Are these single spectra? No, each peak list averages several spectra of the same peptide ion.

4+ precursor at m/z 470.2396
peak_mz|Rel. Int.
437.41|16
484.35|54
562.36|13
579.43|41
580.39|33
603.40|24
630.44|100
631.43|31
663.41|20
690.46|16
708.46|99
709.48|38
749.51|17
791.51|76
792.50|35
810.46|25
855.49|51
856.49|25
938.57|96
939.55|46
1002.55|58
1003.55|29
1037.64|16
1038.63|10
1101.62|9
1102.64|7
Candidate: RAPSAFFVFM(ox)EEFRK (0.90)
Share of listed intensity explained: 54%
Cleavages seen: 6 of 14
Source protein: DNA-binding protein MNB1B (MNB1B, P27347)
Protein's organism: Zea mays
Fragment assignments: 562.36 y4-NH3, 579.43 y4, 630.44 b6, 631.43 b6 isotope, 690.46 y5-H2O, 708.46 y5, 709.48 y5 isotope, 749.51 a7, 855.49 y6, 856.49 y6 isotope, 1002.55 y7, 1003.55 y7 isotope, 1101.62 y8, 1102.64 y8 isotope

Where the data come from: Organism: Zea mays. Method used for fragmentation: HCD. Fragment m/z values are accurate only to about 0.5.